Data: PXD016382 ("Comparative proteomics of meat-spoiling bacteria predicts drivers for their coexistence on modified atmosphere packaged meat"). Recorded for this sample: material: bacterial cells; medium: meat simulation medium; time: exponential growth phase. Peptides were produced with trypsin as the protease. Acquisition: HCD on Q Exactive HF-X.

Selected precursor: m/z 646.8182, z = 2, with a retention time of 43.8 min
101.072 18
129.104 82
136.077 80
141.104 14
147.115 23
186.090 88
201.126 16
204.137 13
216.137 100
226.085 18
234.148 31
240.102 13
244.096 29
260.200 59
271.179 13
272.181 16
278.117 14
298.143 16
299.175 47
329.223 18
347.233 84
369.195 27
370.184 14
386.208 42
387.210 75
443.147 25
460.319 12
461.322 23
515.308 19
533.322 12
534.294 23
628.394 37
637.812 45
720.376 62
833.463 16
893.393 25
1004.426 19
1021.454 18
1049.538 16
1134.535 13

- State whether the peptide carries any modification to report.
  Nope.

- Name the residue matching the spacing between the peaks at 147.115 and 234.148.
  Peak-to-peak difference 87.033; matches serine (S), residue mass 87.032.

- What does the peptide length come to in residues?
  11 residues.

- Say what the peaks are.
  147.115 y(1), 234.148 y(2), 534.294 y(5), 720.376 y(6), 833.463 y(7), 1049.538 y(9), 244.096 b(2), 129.104 y(1)-18, 216.137 y(2)-18, 226.085 b(2)-18, 443.147 b(4)-17, 101.072 a(1), 637.812 p-18(2+)

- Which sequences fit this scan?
  1. QDTDIWNSVSK | confident, 99%